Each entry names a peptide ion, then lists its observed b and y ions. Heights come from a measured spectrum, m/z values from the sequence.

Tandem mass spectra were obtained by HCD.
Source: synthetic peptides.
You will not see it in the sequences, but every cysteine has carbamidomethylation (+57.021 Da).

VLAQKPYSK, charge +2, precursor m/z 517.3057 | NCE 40
-----
1) 234.145;100 <y2>
2) 147.113;85 <y1>
3) 800.466;58 <b7>
4) 750.414;34 <y6>
5) 887.499;31 <b8>
6) 213.160;3 <b2>
7) 284.197;2 <b3>
8) 444.253;1 <b8^2+>
-----

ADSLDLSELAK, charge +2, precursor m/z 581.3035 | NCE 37
-----
1) 775.420;100 <y7>
2) 187.071;79 <b2>
3) 147.113;48 <y1>
4) 547.309;48 <y5>
5) 274.103;42 <b3>
6) 660.393;42 <y6>
7) 218.150;32 <y2>
8) 331.234;32 <y3>
9) 975.536;22 <y9>
10) 888.504;18 <y8>
11) 460.277;14 <y4>
-----

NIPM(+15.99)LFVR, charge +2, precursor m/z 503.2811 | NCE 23
-----
1) 389.718;100 <y6^2+>
2) 778.428;68 <y6>
3) 228.134;19 <b2>
4) 446.260;1 <y7^2+>
5) 534.340;1 <y4>
6) 681.375;1 <y5>
7) 421.256;1 <y3>
8) 175.119;1 <y1>
9) 274.187;1 <y2>
10) 831.443;1 <b7>
11) 325.187;1 <b3>
12) 585.307;1 <b5>
-----

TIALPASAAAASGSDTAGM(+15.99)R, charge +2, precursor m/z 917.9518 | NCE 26
-----
1) 1436.643;100 <y16>
2) 286.176;82 <b3>
3) 718.825;70 <y16^2+>
4) 897.373;25 <y9>
5) 1110.484;25 <y12>
6) 1039.447;24 <y11>
7) 968.410;24 <y10>
8) 215.139;22 <b2>
9) 810.341;17 <y8>
10) 775.367;16 <y17^2+>
11) 399.260;15 <b4>
12) 1268.554;12 <y14>
13) 1181.521;12 <y13>
14) 1339.591;6 <y15>
15) 551.261;6 <y5>
16) 753.320;4 <y7>
17) 379.176;3 <y3>
18) 867.493;3 <b10>
19) 796.456;3 <b9>
20) 725.419;3 <b8>
21) 1620.765;3 <y18>
22) 666.288;2 <y6>
23) 567.350;2 <b6>
24) 938.531;2 <b11>
25) 450.213;2 <y4>
26) 654.382;2 <b7>
27) 1549.728;2 <y17>
28) 175.119;2 <y1>
29) 1025.563;1 <b12>
30) 496.313;1 <b5>
31) 810.886;1 <y18^2+>
32) 322.154;1 <y2>
-----

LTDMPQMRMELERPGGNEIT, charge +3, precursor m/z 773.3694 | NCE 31
-----
1) 1043.479;100 <b18^2+>
2) 929.451;80 <y16^2+>
3) 1052.485;63 <y18^2+>
4) 330.166;44 <b3>
5) 994.971;37 <y17^2+>
6) 1103.008;23 <y19^2+>
7) 215.139;23 <b2>
8) 120.066;20 <y1>
9) 978.958;13 <b17^2+>
10) 1100.021;12 <b19^2+>
11) 864.915;8 <b14^2+>
12) 233.150;7 <y2>
13) 816.895;5 <y14^2+>
14) 921.937;5 <b16^2+>
15) 973.459;4 <b8>
16) 880.925;4 <y15^2+>
17) 816.389;4 <b13^2+>
18) 843.432;4 <y8>
19) 687.331;4 <y7>
20) 1085.559;3 <y10>
21) 751.375;3 <y13^2+>
22) 972.474;2 <y9>
23) 461.206;2 <b4>
24) 617.275;2 <b10^2+>
25) 533.257;1 <y5>
26) 1233.542;1 <b10>
-----